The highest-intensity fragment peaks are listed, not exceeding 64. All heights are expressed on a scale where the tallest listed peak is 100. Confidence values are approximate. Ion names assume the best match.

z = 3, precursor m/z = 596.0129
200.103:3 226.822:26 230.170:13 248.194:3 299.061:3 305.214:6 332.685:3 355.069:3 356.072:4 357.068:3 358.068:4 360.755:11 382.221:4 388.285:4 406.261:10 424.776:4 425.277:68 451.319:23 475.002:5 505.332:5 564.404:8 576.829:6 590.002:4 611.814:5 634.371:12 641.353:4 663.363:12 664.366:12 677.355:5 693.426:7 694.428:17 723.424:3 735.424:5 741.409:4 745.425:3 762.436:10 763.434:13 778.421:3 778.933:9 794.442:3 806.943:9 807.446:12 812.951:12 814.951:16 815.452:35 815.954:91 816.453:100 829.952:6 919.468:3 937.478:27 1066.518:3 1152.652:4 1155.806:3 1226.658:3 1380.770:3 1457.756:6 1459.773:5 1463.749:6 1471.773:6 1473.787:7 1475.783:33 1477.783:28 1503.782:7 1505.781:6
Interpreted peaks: y(1) +K[+304.2071] 451.32; y(2) +L 564.40; y(3)^2+ +R 360.76; y(4)^2+ +E 425.28; y(7) +TSD 1152.65; y(7)^2+ 576.83; y(8)^2+ +E 641.35; y(9) +V 1380.77; b(1) +[+304.2071]-T 406.26; b(2) +V 505.33; b(3) +E 634.37; b(4) +T 735.42; b(6) +SD 937.48; b(7) +E 1066.52; b(8)^2+ +R 611.81; b(6)-H2O 919.47; p-H2O^3+ 590.00; cleaved tag 305.21
Best hit: [+304.2071]-TVETSDERLK[+304.2071] - 0.99
PTMs: a TMTpro tag on the N-terminus and a TMTpro tag on K10 | Mass error: +2.2 ppm | Matched intensity: 27% | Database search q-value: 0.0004 | Measured neutral mass: 1785.017 Da | Stretches of unproven order: S5-D6

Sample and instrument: Enzyme used for proteolysis: trypsin. MS used: Orbitrap Fusion Lumos.